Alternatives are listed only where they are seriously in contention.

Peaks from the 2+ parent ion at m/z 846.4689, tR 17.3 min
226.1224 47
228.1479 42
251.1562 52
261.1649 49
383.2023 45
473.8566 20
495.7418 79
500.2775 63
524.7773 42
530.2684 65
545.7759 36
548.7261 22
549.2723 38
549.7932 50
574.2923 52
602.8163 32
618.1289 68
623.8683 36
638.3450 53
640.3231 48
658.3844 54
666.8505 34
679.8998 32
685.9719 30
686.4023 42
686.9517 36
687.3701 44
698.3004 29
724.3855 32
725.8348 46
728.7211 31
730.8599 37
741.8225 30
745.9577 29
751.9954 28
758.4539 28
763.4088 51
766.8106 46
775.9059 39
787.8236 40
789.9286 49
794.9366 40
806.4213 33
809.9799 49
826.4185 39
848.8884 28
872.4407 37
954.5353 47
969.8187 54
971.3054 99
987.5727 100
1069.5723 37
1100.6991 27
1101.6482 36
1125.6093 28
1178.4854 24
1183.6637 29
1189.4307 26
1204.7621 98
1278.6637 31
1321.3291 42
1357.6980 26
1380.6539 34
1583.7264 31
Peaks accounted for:
758.4539 → y6
987.5727 → y8
789.9286 → y13++
261.1649 → b2
806.4213 → b7
1183.6637 → y10-H2O
574.2923 → b5-H2O
687.3701 → b6-H2O
ID: LFETTLTQILHFTK
Confidence in the match: 0.90
Formula: C80H126N18O22 | Calculated monoisotopic mass: 1690.9294 Da | Mass error: -3.6 ppm | Explained intensity: 14% | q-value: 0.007 | Measured neutral mass: 1690.923 Da | Order not fixed by the main ion series: E3-L6, I9-K14

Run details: Digest: trypsin.